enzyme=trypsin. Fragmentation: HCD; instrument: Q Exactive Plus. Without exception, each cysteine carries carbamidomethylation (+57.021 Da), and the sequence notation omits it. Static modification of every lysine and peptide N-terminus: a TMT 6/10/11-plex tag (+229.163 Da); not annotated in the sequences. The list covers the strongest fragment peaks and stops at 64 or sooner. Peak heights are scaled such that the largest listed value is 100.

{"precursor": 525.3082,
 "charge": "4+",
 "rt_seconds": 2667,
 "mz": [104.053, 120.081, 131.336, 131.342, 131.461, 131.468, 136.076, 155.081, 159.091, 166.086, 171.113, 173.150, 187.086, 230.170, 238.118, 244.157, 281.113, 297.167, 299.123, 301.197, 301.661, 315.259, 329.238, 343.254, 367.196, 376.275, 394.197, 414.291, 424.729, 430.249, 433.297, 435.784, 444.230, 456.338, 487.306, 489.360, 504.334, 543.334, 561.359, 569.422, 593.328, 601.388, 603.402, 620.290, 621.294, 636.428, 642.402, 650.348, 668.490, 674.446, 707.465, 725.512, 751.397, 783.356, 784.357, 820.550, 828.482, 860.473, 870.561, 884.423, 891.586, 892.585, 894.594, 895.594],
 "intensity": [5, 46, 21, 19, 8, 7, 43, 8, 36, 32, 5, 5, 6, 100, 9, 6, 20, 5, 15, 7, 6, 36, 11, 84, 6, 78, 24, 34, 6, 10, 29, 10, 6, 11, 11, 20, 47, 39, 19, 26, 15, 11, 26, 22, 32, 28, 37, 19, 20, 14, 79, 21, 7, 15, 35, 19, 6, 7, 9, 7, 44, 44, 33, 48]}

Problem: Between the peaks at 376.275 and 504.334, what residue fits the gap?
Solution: The spacing of 128.059 matches glutamine (Q), whose residue mass is 128.059.

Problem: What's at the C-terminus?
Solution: K, lysine.

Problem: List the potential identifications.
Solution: EAIVWATNNPGIVQK (confidence 99%)

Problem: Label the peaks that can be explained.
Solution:
- y1, 376.275
- y2, 504.334
- y3, 603.402
- y6, 870.561
- y6(2+), 435.784
- b2, 430.249
- b3, 543.334
- b4, 642.402
- b5, 828.482
- y2-NH3, 487.306
- y2-NH3(2+), 244.157
- imm. W, 159.091
- intact tag, 230.170

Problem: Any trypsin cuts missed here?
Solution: No missed cleavages.

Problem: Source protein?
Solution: ABC transporter substrate-binding protein (DQK91_19555, A0A6P1ZEQ2), residues 292 to 306.